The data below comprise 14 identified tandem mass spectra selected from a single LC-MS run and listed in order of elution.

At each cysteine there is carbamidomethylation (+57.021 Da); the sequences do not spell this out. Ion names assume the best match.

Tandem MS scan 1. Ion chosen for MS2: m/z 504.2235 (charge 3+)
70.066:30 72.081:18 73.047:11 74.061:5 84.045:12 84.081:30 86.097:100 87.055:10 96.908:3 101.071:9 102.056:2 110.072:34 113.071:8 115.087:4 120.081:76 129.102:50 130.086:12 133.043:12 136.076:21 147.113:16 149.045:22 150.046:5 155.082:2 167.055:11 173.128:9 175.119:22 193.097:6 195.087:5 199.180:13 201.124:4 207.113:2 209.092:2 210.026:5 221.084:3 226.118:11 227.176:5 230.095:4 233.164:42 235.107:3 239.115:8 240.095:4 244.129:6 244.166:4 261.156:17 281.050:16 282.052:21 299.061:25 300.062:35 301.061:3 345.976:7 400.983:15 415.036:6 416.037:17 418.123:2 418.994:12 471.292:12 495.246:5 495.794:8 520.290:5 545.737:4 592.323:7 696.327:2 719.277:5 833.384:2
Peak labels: immonium P (70.066), y1++ (74.061), immonium Q-NH3 (84.045), immonium K-NH3 (84.081), immonium L/I (86.097), immonium N (87.055), immonium Q (101.071), immonium H (110.072), immonium F (120.081), y1-H2O (129.102), y1-NH3 (130.086), immonium C(cam) (133.043), immonium Y (136.076), y1 (147.113), int(HG) (195.087), a2 (233.164), y2-NH3 (244.129), b2 (261.156), y9++ (545.737), y6 (696.327), y7 (833.384)
Top hit: FICPCHGSQYNK [probable]

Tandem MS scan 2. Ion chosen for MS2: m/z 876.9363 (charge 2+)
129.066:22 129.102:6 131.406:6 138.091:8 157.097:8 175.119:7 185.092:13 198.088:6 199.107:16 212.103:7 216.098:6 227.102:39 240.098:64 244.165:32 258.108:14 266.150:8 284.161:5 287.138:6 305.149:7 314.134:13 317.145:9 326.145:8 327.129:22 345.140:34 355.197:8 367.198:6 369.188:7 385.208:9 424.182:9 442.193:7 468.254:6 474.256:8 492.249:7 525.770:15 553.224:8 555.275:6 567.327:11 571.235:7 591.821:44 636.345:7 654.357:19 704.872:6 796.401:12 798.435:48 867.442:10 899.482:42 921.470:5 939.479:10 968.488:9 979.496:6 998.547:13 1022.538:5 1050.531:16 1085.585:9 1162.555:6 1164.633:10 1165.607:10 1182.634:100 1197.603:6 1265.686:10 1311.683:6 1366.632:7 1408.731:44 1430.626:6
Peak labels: y1-H2O (129.102), int(SP-CO) (157.097), int(SP) (185.092), int(QS-H2O) (198.088), int(TP) (199.107), int(PN) (212.103), int(QS) (216.098), int(PE) (227.102), b2-H2O (240.098), y2 (244.165), b2 (258.108), int(PSV-H2O) (266.150), int(PSV) (284.161), int(SPE) (314.134), a3 (317.145), b3-H2O (327.129), b3 (345.140), y3-H2O (355.197), int(PSVT) (385.208), b4-H2O (424.182), b4 (442.193), y4 (474.256), b5-H2O (553.224), int(PNLTE) (555.275), b5 (571.235), y11++ (591.821), y13++ (704.872), y7 (798.435), y8 (899.482), y9 (998.547), y10 (1085.585), y11-H2O (1164.633), y11-NH3 (1165.607), y11 (1182.634), y12 (1311.683), y13 (1408.731)
Top hit: (ac)-SQSPEPSVTPNLTEPK [secure]

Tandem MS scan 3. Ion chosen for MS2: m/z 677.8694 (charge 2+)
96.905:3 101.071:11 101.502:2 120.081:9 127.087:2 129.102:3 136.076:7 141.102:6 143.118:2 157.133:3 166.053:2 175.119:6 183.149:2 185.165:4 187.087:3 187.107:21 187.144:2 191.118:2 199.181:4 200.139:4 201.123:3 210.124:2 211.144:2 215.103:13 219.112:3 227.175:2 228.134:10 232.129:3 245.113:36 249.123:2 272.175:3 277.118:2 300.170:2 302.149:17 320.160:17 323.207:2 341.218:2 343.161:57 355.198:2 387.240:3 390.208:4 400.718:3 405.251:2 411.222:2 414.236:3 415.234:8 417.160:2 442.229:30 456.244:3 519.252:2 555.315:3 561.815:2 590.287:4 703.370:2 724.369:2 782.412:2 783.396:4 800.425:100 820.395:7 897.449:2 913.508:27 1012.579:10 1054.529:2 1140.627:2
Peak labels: immonium Q (101.071), y1 (175.119), int(LP-CO) (183.149), a2 (187.107), int(VQ-CO) (200.139), int(LP) (211.144), b2 (215.103), int(VQ) (228.134), int(QVL) (341.218), b3 (343.161), y3 (390.208), y7++ (400.718), int(PIAE) (411.222), a4 (414.236), b4 (442.229), y4 (519.252), b5 (555.315), y10-H2O++ (561.815), y5 (590.287), y6 (703.370), y7-H2O (782.412), y7-NH3 (783.396), y7 (800.425), y8 (913.508), y9 (1012.579), y10 (1140.627)
Top hit: DVQVLPIAENTR [secure]

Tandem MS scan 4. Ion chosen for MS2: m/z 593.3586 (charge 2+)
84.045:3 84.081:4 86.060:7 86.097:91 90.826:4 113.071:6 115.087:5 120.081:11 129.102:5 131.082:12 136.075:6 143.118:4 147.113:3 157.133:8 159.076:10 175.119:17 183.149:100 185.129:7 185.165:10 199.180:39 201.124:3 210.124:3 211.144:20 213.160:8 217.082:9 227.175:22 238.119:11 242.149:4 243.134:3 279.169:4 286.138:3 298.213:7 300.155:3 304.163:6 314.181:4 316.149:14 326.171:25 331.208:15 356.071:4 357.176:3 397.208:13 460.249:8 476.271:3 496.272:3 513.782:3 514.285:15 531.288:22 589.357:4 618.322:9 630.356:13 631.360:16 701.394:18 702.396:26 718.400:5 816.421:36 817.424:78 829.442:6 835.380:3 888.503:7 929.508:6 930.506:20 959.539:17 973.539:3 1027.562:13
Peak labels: immonium E-H2O (84.045), immonium K-NH3 (84.081), immonium L/I (86.097), y1-H2O (129.102), y1 (147.113), a2 (199.180), b2 (227.175), int(AAV) (242.149), b3 (298.213), int(AVE) (300.155), y4 (476.271), y5 (589.357), y6 (718.400), y8 (888.503), y9 (959.539)
Top hit: ILAAVELTEVK [secure]

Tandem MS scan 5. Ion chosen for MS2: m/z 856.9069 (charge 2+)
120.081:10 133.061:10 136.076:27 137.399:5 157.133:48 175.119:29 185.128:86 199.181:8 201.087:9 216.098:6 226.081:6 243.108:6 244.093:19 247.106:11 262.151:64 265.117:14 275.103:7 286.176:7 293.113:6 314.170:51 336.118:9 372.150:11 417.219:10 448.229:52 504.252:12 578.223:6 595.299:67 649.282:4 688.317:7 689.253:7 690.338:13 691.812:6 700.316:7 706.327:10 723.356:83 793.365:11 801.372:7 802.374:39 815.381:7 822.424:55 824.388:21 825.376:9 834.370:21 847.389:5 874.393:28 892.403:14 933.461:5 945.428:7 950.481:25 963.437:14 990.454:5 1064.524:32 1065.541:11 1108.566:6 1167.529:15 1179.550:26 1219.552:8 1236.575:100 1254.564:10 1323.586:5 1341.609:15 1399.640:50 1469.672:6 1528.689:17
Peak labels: immonium F (120.081), immonium Y (136.076), a2 (157.133), y1 (175.119), b2 (185.128), int(AE) (201.087), int(NQ) (243.108), y2 (262.151), int(EY-CO) (265.117), int(EY-H2O) (275.103), a3 (286.176), int(EY) (293.113), b3 (314.170), int(YGD) (336.118), y3 (448.229), y4 (595.299), b6 (649.282), y11-NH3++ (691.812), y11++ (700.316), y5-NH3 (706.327), y5 (723.356), y6 (822.424), y7-NH3 (933.461), y7 (950.481), b9 (990.454), y8 (1064.524), y9 (1179.550), y10-NH3 (1219.552), y10 (1236.575), y11 (1399.640), y12 (1528.689)
Top hit: LAEYGDNQVQFWSR [secure]

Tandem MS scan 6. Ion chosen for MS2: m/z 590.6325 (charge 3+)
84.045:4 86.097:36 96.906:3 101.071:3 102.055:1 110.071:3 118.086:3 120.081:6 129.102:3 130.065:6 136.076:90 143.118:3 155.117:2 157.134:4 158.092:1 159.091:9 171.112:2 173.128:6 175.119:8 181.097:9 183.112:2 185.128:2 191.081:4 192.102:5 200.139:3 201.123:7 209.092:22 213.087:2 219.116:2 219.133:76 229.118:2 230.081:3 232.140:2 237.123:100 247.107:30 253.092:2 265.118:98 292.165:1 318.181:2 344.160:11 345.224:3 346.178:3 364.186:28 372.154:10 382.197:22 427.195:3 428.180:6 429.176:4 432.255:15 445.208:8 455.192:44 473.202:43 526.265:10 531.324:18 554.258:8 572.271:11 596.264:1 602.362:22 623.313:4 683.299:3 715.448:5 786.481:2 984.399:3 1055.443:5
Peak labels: immonium E-H2O (84.045), immonium L/I (86.097), immonium E (102.055), immonium H (110.071), y1-NH3 (158.092), immonium W (159.091), y1 (175.119), y2 (232.140), y3 (345.224), y4 (432.255), y5 (531.324), b5 (596.264), y6 (602.362), b6 (683.299), y7 (715.448), y8 (786.481), b8 (984.399), b9 (1055.443)
Top hit: LTHDESWDALAVSLGR [secure]

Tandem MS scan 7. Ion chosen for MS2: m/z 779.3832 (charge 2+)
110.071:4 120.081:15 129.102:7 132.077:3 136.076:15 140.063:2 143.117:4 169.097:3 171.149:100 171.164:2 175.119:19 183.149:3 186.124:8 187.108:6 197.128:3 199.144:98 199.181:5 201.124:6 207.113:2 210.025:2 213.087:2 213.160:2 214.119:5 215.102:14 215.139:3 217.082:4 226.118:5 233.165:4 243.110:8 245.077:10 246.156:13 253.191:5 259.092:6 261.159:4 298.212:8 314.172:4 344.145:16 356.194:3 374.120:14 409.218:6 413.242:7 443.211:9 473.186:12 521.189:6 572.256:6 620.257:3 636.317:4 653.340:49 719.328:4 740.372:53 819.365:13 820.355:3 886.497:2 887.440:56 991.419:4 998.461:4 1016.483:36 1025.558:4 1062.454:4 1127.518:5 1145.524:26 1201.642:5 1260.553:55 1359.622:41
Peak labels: immonium F (120.081), immonium Y (136.076), a2 (171.149), y1 (175.119), int(VD-CO) (187.108), b2 (199.144), int(VD) (215.102), int(DE-CO) (217.082), int(DE) (245.077), y2 (246.156), int(EE) (259.092), b3 (298.212), int(VVD) (314.172), int(VDE) (344.145), int(DEE) (374.120), y3 (409.218), b4 (413.242), int(VVDE) (443.211), int(VDEE) (473.186), int(DEEF) (521.189), y5-NH3 (636.317), y5 (653.340), y6 (740.372), y7 (887.440), y8 (1016.483), y9-H2O (1127.518), y9 (1145.524), y10 (1260.553), y11 (1359.622)
Top hit: VVVDEEFSPFYAR [secure]

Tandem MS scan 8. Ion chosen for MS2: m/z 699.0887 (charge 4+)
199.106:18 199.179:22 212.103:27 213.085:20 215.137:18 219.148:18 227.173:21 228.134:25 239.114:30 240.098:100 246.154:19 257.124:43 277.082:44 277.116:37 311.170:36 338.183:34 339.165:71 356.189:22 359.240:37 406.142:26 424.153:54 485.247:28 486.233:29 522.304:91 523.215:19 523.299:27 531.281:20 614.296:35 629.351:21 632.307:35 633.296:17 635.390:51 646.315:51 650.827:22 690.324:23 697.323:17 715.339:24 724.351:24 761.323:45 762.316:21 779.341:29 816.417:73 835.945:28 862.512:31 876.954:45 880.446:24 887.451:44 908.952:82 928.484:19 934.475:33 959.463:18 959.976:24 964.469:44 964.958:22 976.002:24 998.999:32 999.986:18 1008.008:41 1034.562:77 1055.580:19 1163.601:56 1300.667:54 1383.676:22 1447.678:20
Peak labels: int(PT) (199.106), int(LL-CO) (199.179), int(LL) (227.173), int(QV) (228.134), b2-H2O (239.114), b2-NH3 (240.098), y2 (246.154), b2 (257.124), int(EM(ox)) (277.082), int(FE) (277.116), b3-H2O (338.183), b3-NH3 (339.165), b3 (356.189), y3 (359.240), int(FEM(ox)-H2O) (406.142), int(FEM(ox)) (424.153), b4-H2O (485.247), b4-NH3 (486.233), y4 (522.304), b5-H2O (614.296), b5 (632.307), y5 (635.390), y11++ (650.827), y12-H2O++ (715.339), y12++ (724.351), b6-H2O (761.323), b6-NH3 (762.316), b6 (779.341), y14++ (816.417), y7 (862.512), y17-CH4SO++ (876.954), y16++ (880.446), y17++ (908.952), y18++ (959.463), y19-CH4SO++ (976.002), y19-H2O++ (998.999), y19++ (1008.008), y9 (1034.562), y10 (1163.601), y11 (1300.667), y12 (1447.678)
Top hit: QQVFEM(ox)PTGGAAIM(ox)HEGDNLLYLAR [secure]

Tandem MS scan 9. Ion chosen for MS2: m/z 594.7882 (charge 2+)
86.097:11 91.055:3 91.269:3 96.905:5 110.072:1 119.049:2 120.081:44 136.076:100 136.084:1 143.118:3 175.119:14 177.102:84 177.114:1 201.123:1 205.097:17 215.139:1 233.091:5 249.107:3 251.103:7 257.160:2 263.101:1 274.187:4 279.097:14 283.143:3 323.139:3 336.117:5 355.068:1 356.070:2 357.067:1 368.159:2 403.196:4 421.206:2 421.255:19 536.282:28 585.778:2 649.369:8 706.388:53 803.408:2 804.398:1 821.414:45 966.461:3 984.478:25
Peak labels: immonium L/I (86.097), immonium F (120.081), immonium Y (136.076), y1 (175.119), a2 (177.102), b2 (205.097), int(YD-CO) (251.103), y2-NH3 (257.160), int(DF) (263.101), y2 (274.187), int(YD) (279.097), int(YDG) (336.117), b3 (368.159), y3 (421.255), y4 (536.282), parent-H2O++ (585.778), y5 (649.369), y6 (706.388), y7-H2O (803.408), y7 (821.414), y8-H2O (966.461), y8 (984.478)
Top hit: GFYDGIDFVR [secure]

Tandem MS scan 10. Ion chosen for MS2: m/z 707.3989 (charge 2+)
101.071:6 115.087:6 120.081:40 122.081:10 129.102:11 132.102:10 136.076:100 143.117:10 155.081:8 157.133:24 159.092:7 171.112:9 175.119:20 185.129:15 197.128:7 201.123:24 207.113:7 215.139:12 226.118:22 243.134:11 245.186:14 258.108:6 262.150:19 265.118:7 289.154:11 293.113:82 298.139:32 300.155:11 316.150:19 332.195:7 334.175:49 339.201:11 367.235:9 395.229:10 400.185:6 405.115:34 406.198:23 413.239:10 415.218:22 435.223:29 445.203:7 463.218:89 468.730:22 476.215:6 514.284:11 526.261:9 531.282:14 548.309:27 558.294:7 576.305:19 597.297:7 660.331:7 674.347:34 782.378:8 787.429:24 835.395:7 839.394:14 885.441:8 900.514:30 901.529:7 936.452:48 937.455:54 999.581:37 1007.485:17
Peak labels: y1 (175.119), y2 (262.150), b3-H2O (298.139), b3 (316.150), b4 (415.218), b5 (514.284), y6 (674.347), y7 (787.429), y8 (900.514), y9 (999.581)
Top hit: DSLVVILPESVSR [secure]

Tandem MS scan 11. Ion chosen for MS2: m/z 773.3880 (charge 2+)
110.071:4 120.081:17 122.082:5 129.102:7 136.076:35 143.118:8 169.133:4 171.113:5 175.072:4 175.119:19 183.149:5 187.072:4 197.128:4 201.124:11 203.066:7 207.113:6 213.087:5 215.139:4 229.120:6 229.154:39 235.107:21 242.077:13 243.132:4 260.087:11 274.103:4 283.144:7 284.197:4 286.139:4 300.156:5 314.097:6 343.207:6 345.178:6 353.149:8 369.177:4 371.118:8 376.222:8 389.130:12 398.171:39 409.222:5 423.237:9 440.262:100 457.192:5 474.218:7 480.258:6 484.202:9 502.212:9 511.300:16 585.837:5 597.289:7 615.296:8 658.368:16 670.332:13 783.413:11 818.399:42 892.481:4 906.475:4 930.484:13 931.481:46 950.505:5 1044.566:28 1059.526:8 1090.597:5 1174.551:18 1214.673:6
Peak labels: immonium F (120.081), int(GL-CO) (143.118), int(GL) (171.113), a2 (175.072), y1 (175.119), int(EG) (187.072), b2 (203.066), int(SEG) (274.103), int(GLL) (284.197), int(EGL) (300.156), b3-H2O (314.097), y3 (343.207), b4-H2O (371.118), b4 (389.130), y4-NH3 (423.237), y4 (440.262), a5 (474.218), b5-H2O (484.202), b5 (502.212), y5 (511.300), b6-H2O (597.289), b6 (615.296), y6 (658.368), y7 (818.399), y8 (931.481), y9 (1044.566), y11 (1214.673)
Top hit: DSEGLLLCFAPPAR [secure]

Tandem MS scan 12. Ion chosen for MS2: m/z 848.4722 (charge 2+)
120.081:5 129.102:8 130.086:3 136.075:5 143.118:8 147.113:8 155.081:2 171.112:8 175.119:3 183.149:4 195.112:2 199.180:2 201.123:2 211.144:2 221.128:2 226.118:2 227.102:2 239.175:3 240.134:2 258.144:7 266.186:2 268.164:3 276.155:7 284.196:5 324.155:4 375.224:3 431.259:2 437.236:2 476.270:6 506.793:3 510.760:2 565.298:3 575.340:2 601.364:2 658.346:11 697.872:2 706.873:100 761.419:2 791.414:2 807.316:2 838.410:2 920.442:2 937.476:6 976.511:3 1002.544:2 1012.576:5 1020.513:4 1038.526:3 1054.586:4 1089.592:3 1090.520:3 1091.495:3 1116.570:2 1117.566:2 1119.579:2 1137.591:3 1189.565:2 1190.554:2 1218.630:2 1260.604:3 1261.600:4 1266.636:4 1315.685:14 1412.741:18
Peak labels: y1-H2O (129.102), y1-NH3 (130.086), a2 (143.118), y1 (147.113), b2 (171.112), int(LP-CO) (183.149), int(PP) (195.112), int(VT) (201.123), int(LP) (211.144), int(PE) (227.102), y2-H2O (258.144), b3-H2O (266.186), y2 (276.155), b3 (284.196), int(PPE) (324.155), y3 (375.224), int(LPPE) (437.236), y4 (476.270), int(PPELQ) (565.298), y5 (575.340), y11++ (658.346), y12-H2O++ (697.872), y12++ (706.873), y6 (761.419), y8 (976.511), y9 (1089.592), y10 (1218.630), y11 (1315.685), y12 (1412.741)
Top hit: GLLPPELQSWVTVEK [secure]

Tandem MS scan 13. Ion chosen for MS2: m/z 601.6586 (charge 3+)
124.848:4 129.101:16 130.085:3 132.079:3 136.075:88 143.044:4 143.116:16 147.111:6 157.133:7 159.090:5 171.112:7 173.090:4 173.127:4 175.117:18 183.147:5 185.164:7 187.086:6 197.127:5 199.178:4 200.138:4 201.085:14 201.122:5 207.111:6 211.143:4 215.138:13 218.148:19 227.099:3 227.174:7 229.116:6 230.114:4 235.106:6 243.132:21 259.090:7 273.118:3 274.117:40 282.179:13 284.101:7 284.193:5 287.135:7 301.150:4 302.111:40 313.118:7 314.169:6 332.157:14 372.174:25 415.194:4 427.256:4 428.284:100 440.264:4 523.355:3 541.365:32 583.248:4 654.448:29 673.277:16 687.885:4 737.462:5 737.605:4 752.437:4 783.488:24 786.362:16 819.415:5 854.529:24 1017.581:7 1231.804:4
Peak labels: y1-H2O (129.101), y1-NH3 (130.085), immonium Y (136.075), y1 (147.111), immonium W (159.090), int(AE-CO) (173.090), int(LP-CO) (183.147), int(IL-CO) (199.178), y2-H2O (200.138), int(AE) (201.085), y2-NH3 (201.122), int(YA-CO) (207.111), int(LP) (211.143), int(IE-CO) (215.138), y2 (218.148), int(IL) (227.174), int(YA) (235.106), int(IE) (243.132), int(EE) (259.090), a2 (274.117), int(PLA) (282.179), b2-H2O (284.101), b2 (302.111), int(AEI) (314.169), int(IEE) (372.174), b3 (415.194), y4 (428.284), y5 (541.365), y6 (654.448), b5 (673.277), y7 (783.488), b6 (786.362), y8 (854.529), y9 (1017.581)
Top hit: DWIEELYAEILPLAK [secure]

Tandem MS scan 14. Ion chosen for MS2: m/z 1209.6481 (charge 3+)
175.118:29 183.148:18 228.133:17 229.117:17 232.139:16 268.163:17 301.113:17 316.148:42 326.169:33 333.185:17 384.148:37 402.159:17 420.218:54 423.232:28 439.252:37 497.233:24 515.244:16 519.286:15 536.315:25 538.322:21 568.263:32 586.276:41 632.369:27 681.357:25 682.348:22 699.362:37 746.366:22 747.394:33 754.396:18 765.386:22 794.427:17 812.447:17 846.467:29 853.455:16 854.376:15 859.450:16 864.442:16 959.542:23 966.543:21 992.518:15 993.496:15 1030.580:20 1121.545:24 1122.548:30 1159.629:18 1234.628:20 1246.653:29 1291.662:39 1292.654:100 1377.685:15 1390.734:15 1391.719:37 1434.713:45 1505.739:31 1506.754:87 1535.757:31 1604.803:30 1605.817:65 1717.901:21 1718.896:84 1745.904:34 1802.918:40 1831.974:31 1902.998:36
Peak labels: y1 (175.118), y2 (232.139), int(LGP) (268.163), b3 (316.148), int(DLP) (326.169), y3 (333.185), y4 (420.218), int(LDLP) (439.252), y5 (519.286), int(PVEIV) (538.322), y6 (632.369), y7 (747.394), b7 (754.396), y8 (846.467), y17-H2O++ (864.442), y9 (959.542), b9 (966.543), y10 (1030.580), y11 (1159.629), y12 (1246.653), y13 (1377.685), y14 (1434.713), y15 (1535.757), y17 (1745.904), y18 (1802.918)
Top hit: SLDLPVEIVPLYGSVELGPITGMSEAIVDLVSTGR [secure]

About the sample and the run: The sample was sourced from Phormidium sp. OSCR. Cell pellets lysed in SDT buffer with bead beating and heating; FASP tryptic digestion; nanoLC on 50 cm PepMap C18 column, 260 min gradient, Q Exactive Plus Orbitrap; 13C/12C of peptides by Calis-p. Experimental condition: material: cell pellet; treatment: 13C-bicarbonate (2% 13C); setting: stirred photobioreactor, 16:8 h light:dark. Peptides were generated by digestion with trypsin. The experiment used HCD for fragmentation.